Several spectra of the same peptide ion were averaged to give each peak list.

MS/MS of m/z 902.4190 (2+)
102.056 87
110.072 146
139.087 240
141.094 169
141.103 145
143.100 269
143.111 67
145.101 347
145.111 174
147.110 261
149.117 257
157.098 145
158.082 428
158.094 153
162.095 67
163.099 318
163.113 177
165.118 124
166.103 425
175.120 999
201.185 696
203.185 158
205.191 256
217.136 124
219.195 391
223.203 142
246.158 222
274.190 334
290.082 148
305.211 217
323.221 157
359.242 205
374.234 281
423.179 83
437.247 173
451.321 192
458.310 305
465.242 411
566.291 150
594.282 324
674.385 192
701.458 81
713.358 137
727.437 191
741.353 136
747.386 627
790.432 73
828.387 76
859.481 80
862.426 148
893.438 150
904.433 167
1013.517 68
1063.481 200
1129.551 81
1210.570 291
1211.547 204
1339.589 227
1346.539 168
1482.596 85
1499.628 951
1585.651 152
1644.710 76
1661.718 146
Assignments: 175.120 y1+; 747.386 y6+; 465.242 b1+; 594.282 b2+; 458.310 y4+; 1210.570 y10+; 1339.589 y11+; 246.158 y2+; 305.211 cleaved tag; 359.242 y3+; 1063.481 y9+; 437.247 a1+; 1346.539 b8+; 158.094 y1-NH3+; 566.291 a2+; 893.438 parent-H2O++; 862.426 y7+; 713.358 a3+; 741.353 b3+; 102.056 immonium E; 828.387 b4+
Matches:
* (+304.21)-C(+57.02)EFSNDC(+57.02)EVIAR - 99%
Mods: an iTRAQ 8-plex tag on the N-terminus, carbamidomethylation on C1 and carbamidomethylation on C7
Calculated monoisotopic mass: 1802.8234 Da
Explained intensity: 37%
Cleavages seen: 10 of 11
Protein match: 4-diphosphocytidyl-2-C-methyl-D-erythritol kinase (ispE, P62615)
Stretches of unproven order: C7-E8

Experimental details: Organism of origin: Escherichia coli. Precursor fragmentation: HCD.